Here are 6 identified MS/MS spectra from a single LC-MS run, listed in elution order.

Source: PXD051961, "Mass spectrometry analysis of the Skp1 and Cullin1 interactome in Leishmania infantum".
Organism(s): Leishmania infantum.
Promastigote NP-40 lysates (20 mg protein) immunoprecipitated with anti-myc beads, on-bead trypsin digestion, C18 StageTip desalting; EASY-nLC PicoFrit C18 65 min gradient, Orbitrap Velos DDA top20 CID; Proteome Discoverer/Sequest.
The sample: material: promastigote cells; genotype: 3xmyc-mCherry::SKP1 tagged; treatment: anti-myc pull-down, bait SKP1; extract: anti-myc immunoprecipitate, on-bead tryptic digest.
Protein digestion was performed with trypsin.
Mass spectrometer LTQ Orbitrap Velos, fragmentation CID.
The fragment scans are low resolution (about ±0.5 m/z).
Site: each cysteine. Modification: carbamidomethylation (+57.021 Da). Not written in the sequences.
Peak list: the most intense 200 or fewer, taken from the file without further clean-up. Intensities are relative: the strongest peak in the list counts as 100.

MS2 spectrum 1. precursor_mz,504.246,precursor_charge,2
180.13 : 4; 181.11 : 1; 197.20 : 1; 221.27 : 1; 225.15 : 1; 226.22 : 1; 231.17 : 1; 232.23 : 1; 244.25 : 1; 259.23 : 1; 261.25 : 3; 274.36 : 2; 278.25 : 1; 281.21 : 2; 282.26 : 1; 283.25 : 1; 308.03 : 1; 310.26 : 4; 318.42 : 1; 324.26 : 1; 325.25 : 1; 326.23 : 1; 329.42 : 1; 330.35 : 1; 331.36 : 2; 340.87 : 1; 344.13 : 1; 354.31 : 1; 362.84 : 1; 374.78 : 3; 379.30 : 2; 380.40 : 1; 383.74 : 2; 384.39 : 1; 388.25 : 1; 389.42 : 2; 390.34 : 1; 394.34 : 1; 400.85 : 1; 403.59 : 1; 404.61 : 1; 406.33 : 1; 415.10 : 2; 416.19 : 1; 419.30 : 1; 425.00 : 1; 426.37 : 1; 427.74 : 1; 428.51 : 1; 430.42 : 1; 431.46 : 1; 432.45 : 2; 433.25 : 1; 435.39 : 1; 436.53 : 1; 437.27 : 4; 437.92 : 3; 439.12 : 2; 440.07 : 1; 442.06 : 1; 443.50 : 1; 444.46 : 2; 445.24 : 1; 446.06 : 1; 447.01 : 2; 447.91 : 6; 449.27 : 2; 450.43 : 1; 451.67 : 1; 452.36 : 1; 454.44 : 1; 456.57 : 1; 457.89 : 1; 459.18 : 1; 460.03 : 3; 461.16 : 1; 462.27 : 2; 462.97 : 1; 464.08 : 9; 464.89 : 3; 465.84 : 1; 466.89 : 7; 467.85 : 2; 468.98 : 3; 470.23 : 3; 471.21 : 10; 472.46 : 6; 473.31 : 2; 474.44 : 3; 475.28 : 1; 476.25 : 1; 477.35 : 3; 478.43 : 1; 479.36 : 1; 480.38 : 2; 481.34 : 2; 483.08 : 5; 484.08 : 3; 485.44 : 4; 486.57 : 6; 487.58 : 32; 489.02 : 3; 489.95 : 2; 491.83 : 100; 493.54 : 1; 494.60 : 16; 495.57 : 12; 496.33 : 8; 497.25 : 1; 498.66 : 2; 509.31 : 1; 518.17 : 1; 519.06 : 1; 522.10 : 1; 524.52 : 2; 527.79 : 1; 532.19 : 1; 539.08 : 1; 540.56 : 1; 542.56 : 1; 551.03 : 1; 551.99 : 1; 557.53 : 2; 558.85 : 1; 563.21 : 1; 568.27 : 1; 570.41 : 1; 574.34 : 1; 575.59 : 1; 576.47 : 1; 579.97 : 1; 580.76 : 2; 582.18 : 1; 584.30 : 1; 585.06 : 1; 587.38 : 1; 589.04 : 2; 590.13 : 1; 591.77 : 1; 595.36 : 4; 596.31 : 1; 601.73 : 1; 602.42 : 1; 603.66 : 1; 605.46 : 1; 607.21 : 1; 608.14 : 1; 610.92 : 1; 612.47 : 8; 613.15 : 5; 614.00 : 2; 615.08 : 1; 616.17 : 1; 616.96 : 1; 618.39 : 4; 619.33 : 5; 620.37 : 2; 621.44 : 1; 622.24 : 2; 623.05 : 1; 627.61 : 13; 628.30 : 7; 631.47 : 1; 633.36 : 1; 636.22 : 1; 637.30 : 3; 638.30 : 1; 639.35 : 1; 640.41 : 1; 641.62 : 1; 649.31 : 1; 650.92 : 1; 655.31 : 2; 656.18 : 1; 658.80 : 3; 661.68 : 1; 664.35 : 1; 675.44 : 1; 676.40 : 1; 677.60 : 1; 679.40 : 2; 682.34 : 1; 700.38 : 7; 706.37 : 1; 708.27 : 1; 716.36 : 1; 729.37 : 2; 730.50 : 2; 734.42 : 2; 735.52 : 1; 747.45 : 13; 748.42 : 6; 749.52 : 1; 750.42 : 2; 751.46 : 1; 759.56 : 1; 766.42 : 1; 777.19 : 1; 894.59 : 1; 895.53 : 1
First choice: IM(ox)QSEEVR [0.90]
Peaks accounted for:
m/z 274.36: y2
m/z 619.33: y5
m/z 747.45: y6
m/z 261.25: b2
m/z 734.42: b6
m/z 620.37: y5 isotope
m/z 735.52: b6 isotope
m/z 748.42: y6 isotope

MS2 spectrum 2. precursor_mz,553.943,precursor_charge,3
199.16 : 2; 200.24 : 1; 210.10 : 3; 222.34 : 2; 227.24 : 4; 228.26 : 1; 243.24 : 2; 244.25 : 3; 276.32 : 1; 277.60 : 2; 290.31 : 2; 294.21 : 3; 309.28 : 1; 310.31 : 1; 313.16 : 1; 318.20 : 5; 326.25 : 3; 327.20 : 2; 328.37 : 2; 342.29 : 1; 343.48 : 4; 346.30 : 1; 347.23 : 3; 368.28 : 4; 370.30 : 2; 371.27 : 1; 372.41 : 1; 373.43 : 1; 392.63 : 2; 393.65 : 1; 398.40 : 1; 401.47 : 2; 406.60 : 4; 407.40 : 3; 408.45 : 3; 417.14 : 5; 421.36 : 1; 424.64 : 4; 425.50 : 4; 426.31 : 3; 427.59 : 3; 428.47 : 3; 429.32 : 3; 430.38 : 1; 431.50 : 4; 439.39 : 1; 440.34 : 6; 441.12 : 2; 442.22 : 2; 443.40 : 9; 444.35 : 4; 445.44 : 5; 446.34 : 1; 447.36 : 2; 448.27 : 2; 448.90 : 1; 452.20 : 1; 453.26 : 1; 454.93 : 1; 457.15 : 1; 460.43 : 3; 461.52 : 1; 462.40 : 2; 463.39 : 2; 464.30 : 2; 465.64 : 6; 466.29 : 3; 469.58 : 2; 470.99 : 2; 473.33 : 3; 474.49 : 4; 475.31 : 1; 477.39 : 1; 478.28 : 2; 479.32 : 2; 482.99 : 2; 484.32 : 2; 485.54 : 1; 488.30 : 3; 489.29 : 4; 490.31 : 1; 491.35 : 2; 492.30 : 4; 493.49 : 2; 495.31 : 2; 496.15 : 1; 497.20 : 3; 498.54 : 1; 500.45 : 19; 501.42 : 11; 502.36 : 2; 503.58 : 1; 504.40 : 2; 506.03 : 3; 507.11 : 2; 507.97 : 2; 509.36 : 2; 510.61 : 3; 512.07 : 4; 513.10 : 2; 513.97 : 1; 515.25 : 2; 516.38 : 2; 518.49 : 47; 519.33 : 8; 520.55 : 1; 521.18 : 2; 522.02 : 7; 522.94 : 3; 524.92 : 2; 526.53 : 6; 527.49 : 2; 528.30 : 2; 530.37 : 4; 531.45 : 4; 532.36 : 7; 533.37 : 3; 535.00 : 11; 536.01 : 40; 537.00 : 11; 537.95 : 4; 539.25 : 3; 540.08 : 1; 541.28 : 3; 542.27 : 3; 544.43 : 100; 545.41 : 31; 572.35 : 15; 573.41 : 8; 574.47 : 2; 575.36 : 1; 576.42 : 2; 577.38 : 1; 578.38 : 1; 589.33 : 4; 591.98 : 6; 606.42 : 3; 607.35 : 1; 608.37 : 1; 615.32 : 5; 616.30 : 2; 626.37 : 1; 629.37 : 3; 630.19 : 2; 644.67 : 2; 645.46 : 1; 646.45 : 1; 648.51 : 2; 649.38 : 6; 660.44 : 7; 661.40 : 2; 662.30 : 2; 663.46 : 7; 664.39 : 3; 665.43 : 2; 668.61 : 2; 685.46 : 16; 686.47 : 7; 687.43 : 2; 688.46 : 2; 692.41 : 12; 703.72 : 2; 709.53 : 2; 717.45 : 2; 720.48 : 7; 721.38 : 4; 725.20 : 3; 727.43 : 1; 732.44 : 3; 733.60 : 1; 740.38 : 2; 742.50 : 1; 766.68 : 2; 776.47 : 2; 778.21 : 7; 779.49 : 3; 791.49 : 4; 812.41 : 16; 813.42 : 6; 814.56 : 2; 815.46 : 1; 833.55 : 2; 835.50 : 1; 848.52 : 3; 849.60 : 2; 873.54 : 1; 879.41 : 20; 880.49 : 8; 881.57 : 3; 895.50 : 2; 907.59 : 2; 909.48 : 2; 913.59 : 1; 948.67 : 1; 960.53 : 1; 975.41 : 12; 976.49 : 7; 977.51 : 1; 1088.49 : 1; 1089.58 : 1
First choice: (pyro)-QAASHGNYYLEAKPK [0.99]
Peaks accounted for:
m/z 244.25: y2
m/z 443.40: y4
m/z 572.35: y5
m/z 685.46: y6
m/z 848.52: y7
m/z 649.38: b7
m/z 812.41: b8
m/z 975.41: b9
m/z 544.43: b10++
m/z 536.01: b10-H2O++
m/z 573.41: y5 isotope
m/z 686.47: y6 isotope
m/z 813.42: b8 isotope
m/z 976.49: b9 isotope

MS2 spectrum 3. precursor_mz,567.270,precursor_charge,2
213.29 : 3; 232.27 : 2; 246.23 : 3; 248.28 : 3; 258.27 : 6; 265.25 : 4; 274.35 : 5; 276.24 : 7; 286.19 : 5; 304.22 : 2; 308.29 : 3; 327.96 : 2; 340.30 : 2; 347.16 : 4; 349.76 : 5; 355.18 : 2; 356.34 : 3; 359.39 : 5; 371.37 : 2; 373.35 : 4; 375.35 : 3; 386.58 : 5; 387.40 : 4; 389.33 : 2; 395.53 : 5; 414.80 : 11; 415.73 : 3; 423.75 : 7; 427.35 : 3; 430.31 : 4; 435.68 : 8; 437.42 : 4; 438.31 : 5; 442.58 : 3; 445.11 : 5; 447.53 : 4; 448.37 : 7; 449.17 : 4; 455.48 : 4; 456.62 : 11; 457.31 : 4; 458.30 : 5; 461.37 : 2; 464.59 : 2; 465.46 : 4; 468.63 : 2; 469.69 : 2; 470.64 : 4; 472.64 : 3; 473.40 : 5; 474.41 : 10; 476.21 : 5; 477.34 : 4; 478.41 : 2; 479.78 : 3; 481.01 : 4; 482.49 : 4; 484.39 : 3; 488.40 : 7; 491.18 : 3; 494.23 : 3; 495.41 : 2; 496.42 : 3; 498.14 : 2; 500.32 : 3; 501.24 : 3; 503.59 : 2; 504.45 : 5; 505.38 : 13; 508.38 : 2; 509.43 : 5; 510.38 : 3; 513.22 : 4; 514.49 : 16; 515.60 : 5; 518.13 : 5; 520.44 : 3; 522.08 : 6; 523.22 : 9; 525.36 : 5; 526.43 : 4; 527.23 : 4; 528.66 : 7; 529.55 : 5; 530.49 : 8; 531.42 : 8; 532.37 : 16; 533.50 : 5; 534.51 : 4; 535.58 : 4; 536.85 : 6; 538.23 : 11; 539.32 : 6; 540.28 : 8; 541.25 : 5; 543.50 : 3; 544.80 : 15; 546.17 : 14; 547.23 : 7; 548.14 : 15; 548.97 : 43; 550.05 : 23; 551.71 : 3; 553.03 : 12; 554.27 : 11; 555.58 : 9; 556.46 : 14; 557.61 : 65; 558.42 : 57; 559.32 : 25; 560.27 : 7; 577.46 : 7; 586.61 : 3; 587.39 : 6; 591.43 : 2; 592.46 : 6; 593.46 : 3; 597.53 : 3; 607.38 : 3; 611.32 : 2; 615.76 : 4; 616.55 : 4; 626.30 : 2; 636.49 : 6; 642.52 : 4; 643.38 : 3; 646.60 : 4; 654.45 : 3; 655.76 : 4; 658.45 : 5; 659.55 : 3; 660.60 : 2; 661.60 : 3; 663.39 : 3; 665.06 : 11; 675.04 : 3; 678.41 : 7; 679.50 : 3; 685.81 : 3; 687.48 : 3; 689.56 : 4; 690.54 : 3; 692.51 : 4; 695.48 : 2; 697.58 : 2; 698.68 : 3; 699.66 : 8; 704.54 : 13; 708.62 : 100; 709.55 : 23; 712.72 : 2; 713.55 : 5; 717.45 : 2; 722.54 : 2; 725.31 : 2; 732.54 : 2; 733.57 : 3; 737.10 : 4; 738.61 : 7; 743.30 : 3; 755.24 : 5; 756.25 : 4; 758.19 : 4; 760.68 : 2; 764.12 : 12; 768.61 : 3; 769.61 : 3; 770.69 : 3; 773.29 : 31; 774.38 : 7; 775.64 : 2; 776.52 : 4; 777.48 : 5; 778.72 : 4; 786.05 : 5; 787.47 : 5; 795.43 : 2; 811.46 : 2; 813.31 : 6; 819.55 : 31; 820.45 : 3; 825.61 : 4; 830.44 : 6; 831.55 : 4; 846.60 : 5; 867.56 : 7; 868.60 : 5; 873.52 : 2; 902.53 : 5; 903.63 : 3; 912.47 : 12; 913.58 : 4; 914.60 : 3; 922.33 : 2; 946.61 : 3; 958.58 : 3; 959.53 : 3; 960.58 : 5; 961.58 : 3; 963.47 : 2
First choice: CADEVADVVR [0.90]
Peaks accounted for:
m/z 373.35: y3

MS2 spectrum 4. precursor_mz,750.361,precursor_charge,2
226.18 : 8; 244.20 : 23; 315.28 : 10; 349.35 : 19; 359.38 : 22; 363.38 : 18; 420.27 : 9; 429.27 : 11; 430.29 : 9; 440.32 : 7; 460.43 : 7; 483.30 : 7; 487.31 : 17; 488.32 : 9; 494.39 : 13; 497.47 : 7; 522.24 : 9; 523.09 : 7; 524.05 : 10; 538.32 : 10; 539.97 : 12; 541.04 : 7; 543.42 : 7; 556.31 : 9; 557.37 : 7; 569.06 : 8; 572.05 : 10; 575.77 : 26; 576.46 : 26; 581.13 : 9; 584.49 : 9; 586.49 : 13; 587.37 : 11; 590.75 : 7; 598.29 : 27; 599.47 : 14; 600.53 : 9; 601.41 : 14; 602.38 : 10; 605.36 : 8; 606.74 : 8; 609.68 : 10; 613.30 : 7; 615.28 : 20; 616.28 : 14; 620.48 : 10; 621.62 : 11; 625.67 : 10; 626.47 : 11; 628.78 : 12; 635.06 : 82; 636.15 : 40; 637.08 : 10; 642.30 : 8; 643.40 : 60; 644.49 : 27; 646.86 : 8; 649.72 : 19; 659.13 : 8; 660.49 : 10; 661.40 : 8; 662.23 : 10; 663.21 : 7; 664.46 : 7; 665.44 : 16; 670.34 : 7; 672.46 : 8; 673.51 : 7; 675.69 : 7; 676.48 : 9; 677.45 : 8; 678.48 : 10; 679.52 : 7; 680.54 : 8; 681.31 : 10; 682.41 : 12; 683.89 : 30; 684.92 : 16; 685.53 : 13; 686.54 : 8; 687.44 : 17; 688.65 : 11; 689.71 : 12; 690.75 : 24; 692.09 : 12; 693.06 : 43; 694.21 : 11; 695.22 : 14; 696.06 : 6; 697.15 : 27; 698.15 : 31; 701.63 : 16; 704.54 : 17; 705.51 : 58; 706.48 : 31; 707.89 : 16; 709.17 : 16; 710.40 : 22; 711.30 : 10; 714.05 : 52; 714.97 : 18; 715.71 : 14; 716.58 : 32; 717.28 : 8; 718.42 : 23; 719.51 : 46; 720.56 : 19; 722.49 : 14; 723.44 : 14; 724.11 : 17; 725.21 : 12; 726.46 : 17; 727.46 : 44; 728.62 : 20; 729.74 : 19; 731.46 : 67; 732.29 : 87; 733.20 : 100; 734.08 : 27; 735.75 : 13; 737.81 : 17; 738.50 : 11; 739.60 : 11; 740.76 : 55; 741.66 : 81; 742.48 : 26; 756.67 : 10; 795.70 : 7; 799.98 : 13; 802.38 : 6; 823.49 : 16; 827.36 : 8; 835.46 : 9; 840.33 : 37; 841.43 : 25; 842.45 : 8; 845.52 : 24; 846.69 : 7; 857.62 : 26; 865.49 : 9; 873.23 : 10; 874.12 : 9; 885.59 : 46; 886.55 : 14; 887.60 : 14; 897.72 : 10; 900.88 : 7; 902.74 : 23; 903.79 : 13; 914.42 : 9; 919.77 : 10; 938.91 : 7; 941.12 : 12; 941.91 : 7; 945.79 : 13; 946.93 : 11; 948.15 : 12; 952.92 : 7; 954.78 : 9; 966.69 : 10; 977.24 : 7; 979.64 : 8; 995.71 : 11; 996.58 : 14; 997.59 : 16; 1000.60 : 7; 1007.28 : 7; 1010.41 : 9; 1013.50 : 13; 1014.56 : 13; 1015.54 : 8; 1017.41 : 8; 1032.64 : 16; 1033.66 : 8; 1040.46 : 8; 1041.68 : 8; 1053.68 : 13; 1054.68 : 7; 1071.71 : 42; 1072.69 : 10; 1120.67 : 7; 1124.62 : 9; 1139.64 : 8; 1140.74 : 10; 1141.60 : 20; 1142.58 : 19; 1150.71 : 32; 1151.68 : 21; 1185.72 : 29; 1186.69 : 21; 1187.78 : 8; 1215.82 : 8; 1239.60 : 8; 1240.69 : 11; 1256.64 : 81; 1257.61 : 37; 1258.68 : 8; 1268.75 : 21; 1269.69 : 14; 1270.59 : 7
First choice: NEANWELGVQDPK [0.99]
Peaks accounted for:
m/z 487.31: y4
m/z 586.49: y5
m/z 643.40: y6
m/z 885.59: y8
m/z 1071.71: y9
m/z 1185.72: y10
m/z 315.28: b3
m/z 429.27: b4
m/z 615.28: b5
m/z 914.42: b8
m/z 1013.50: b9
m/z 1141.60: b10
m/z 226.18: b2-H2O
m/z 598.29: b5-NH3
m/z 1124.62: b10-NH3
m/z 244.20: b2 or y2
m/z 1256.64: y11 or b11
m/z 741.66: parent-H2O++
m/z 599.47: b5-NH3 isotope
m/z 644.49: y6 isotope
m/z 886.55: y8 isotope
m/z 1072.69: y9 isotope
m/z 1186.69: y10 isotope

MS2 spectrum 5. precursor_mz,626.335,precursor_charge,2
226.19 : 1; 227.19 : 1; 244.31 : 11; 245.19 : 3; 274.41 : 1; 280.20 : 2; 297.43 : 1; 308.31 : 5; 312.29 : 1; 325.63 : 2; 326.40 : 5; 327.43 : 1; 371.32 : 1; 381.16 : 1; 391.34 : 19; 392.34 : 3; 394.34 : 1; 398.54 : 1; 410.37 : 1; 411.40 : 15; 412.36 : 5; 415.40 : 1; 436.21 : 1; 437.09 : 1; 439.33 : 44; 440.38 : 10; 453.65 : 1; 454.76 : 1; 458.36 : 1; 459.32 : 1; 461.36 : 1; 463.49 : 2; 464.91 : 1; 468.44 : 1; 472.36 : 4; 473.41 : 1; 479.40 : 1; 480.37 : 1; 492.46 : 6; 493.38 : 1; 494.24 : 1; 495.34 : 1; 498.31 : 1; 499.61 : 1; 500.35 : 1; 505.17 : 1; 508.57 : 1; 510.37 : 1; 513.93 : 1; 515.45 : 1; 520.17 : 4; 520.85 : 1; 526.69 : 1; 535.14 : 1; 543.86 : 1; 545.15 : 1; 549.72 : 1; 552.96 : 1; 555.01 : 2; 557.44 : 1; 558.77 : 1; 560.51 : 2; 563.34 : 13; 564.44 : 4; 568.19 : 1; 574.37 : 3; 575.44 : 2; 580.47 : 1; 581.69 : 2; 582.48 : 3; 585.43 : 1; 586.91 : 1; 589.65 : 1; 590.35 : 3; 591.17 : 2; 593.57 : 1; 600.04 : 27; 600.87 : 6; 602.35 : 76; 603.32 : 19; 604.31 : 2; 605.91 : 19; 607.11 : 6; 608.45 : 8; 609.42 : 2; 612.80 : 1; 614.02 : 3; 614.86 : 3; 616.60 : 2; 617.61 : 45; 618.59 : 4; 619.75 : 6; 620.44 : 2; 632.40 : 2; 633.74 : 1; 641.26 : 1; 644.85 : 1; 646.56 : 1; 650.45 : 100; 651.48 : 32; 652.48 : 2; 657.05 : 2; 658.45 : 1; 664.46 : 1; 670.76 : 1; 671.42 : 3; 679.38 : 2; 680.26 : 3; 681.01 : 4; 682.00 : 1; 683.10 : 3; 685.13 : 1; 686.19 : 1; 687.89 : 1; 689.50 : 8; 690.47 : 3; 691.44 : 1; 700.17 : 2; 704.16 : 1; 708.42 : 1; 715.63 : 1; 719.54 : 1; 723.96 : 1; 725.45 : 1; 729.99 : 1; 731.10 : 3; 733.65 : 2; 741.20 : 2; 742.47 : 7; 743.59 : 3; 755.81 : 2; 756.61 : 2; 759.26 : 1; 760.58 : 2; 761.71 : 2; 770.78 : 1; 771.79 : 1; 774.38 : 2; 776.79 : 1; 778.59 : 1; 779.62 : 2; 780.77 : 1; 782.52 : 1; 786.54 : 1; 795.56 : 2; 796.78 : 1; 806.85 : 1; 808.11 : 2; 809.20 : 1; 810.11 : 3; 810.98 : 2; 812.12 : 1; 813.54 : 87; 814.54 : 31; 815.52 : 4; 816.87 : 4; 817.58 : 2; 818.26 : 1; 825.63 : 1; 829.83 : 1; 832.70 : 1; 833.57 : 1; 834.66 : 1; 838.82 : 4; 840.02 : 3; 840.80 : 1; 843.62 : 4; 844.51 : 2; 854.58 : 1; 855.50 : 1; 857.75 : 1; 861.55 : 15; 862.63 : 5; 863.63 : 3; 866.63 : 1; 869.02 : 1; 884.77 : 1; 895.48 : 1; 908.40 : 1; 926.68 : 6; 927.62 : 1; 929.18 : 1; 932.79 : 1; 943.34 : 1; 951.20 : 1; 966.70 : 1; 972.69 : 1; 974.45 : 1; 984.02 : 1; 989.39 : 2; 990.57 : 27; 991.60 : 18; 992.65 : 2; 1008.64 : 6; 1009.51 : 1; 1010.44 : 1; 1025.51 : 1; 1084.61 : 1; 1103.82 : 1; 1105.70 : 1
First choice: (pyro)-QTLLYSATFPK [0.99]
Peaks accounted for:
m/z 244.31: y2
m/z 391.34: y3
m/z 492.46: y4
m/z 563.34: y5
m/z 650.45: y6
m/z 813.54: y7
m/z 926.68: y8
m/z 439.33: b4
m/z 602.35: b5
m/z 689.50: b6
m/z 760.58: b7
m/z 861.55: b8
m/z 1008.64: b9
m/z 308.31: b3-H2O
m/z 671.42: b6-H2O
m/z 742.47: b7-H2O
m/z 843.62: b8-H2O
m/z 990.57: b9-H2O
m/z 411.40: a4
m/z 617.61: parent-H2O++
m/z 392.34: y3 isotope
m/z 440.38: b4 isotope
m/z 493.38: y4 isotope
m/z 564.44: y5 isotope
m/z 603.32: b5 isotope
m/z 651.48: y6 isotope
m/z 690.47: b6 isotope
m/z 814.54: y7 isotope
m/z 844.51: b8-H2O isotope
m/z 862.63: b8 isotope
m/z 927.62: y8 isotope
m/z 1009.51: b9 isotope

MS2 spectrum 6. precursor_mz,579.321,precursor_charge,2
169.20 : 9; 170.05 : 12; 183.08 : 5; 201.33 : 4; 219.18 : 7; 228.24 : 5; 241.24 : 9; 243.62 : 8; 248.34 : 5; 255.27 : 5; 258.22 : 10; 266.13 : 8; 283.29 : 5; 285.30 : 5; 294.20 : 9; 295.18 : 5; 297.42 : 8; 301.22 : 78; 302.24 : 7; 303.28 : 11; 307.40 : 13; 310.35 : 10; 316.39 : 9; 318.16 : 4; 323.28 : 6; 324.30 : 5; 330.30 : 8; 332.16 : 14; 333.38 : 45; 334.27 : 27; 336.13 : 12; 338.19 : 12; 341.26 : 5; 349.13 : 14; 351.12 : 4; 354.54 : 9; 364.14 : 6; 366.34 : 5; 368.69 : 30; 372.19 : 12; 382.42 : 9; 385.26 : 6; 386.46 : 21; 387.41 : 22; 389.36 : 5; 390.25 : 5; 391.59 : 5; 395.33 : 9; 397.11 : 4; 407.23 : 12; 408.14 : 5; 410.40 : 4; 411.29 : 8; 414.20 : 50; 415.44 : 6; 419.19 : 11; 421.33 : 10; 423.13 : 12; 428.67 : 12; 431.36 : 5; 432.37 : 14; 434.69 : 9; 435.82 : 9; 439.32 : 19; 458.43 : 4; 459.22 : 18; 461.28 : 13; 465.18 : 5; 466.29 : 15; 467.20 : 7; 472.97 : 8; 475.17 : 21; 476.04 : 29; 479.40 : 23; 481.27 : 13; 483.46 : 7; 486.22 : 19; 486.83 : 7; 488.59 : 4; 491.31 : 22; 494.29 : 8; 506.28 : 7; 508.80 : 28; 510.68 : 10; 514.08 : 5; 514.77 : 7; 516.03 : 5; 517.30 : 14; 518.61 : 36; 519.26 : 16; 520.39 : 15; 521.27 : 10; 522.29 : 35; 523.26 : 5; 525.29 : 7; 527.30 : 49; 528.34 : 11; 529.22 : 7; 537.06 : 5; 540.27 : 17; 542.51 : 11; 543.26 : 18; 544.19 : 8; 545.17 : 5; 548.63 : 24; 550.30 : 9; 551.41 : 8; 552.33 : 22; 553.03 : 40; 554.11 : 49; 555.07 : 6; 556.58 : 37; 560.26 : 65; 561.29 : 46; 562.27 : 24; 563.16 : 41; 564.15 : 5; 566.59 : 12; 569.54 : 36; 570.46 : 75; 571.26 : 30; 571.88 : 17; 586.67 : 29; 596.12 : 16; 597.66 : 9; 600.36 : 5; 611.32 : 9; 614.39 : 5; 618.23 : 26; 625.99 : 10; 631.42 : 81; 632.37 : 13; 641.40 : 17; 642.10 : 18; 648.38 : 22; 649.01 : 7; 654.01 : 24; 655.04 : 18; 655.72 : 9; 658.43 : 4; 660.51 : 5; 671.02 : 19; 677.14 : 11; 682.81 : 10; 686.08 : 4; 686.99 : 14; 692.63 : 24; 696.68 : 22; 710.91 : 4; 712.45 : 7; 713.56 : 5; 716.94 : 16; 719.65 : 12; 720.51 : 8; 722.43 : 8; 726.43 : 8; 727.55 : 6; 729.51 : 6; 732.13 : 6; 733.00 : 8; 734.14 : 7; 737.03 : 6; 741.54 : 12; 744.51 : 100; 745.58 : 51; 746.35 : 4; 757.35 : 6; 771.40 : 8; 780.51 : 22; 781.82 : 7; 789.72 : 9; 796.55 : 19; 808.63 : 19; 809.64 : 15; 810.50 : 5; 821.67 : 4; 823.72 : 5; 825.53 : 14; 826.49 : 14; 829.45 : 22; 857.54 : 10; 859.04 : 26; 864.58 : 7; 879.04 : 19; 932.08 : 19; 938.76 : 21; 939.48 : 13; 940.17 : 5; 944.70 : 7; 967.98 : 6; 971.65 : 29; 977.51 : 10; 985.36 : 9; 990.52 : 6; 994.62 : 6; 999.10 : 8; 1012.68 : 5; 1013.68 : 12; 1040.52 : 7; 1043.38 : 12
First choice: DANLLNALWK [0.99]
Peaks accounted for:
m/z 333.38: y2
m/z 517.30: y4
m/z 631.42: y5
m/z 744.51: y6
m/z 857.54: y7
m/z 971.65: y8
m/z 301.22: b3
m/z 414.20: b4
m/z 527.30: b5
m/z 641.40: b6
m/z 712.45: b7
m/z 825.53: b8
m/z 614.39: y5-NH3
m/z 169.20: b2-H2O
m/z 994.62: b9-NH3
m/z 570.46: parent-H2O++
m/z 528.34: b5 isotope
m/z 632.37: y5 isotope
m/z 745.58: y6 isotope